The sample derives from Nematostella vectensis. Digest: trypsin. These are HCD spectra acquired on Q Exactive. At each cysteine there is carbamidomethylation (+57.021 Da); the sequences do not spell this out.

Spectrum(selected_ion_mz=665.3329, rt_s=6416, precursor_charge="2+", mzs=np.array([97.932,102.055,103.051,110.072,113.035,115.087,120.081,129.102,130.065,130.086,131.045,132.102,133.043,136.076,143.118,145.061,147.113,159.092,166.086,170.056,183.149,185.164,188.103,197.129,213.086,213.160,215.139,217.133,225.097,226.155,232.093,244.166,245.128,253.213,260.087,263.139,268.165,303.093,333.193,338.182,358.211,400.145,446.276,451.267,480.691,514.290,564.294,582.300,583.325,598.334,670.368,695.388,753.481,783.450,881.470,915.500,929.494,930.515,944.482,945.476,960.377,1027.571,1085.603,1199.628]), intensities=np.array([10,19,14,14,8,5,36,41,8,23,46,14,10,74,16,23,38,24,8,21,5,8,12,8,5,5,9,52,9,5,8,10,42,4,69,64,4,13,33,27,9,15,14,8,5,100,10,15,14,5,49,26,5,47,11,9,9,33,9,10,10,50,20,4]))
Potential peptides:
#1 (+43.01)-SGDPFISHLWK (fairly high)
PTMs: carbamylation on the N-terminus
Formula: C62H88N16O17
Mass error: -0.1 ppm
Explained intensity: 61%
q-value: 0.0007
Precursor neutral mass: 1328.651 Da
Peak identities: {"147.113": "y1", "333.193": "y2", "446.276": "y3", "670.368": "y5", "783.450": "y6", "930.515": "y7", "1027.571": "y8", "514.290": "y8 2+", "1199.628": "y10", "131.045": "b1", "303.093": "b3", "400.145": "b4", "129.102": "y1-H2O", "130.086": "y1-NH3", "170.056": "b2-H2O", "103.051": "a1", "213.086": "internal DP", "217.133": "internal PF-CO", "225.097": "internal SH", "245.128": "internal PF", "338.182": "internal ISH", "358.211": "internal PFI", "451.267": "internal ISHL", "582.300": "internal PFISH", "695.388": "internal PFISHL", "110.072": "imm(H)", "120.081": "imm(F)", "159.092": "imm(W)"}